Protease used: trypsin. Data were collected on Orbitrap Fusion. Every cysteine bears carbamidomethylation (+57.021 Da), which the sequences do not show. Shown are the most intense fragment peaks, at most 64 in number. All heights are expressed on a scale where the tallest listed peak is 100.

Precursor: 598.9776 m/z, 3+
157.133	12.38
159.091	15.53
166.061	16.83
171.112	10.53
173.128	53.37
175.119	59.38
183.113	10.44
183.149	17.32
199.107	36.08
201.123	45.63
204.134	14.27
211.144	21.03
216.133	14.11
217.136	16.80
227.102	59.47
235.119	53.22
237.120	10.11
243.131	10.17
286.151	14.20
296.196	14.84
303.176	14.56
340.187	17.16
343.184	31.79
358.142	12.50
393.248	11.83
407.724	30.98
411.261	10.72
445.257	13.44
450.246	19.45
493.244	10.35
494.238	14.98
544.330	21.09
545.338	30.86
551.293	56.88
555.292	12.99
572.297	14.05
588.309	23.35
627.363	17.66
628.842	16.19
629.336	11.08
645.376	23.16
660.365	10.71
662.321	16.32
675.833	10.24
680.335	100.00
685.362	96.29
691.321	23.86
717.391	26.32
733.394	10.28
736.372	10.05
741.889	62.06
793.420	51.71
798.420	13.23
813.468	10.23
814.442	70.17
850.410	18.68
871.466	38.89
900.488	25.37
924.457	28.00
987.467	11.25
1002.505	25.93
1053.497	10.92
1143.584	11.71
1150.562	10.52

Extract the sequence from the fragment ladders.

The neutral mass calculated from the precursor m/z 598.9776 and charge 3+ is 1793.911 Da.

y ladder, starting at 19.018 for water plus a proton, read from the C-terminus:
y1 175.119: +156.101 = R
y2 303.176: +128.057 = Q
y3 450.246: +147.070 = F
y4 551.293: +101.047 = T
y5 680.335: +129.042 = E
y6 793.420: +113.085 = L/I
y7 924.457: +131.037 = M
y8 1053.497: +129.040 = E
y9 1150.562: +97.065 = P
Intact peptide (MH+) less the final y ion: 644.36 = a gap, not read here

b ions in order from the N-terminus, measured from a proton (1.007):
b2 235.119: +234.112 = a gap, perhaps A + Y, or F + S, or H + P
b4 445.257: +210.138 = a gap, perhaps L/I + P
b5 544.330: +99.073 = V
b6 645.376: +101.046 = T
b8 871.466: +226.090 = a gap, perhaps E + P
b9 1002.505: +131.039 = M

Sequence with mass gaps: <gap 234.112><gap 210.138>VTPEMLETFQR. Any L could be I.

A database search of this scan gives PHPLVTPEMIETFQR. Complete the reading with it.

PH weighs 234.112, for the gap of 234.112.
PL weighs 210.137, for the gap of 210.138.
The peptide's calculated mass is 1793.913 Da.

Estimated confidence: firm, 99%
Interpreted peaks:
- 175.12: y1
- 235.12: b2
- 286.15: y2-NH3
- 303.18: y2
- 358.14: PEM internal
- 411.26: PLVT internal
- 445.26: b4
- 450.25: y3
- 544.33: b5
- 551.29: y4
- 627.36: b6-H2O
- 645.38: b6
- 662.32: y5-H2O
- 675.83: y11^2
- 680.34: y5
- 793.42: y6
- 871.47: b8
- 924.46: y7
- 1002.51: b9
- 1053.50: y8
- 1150.56: y9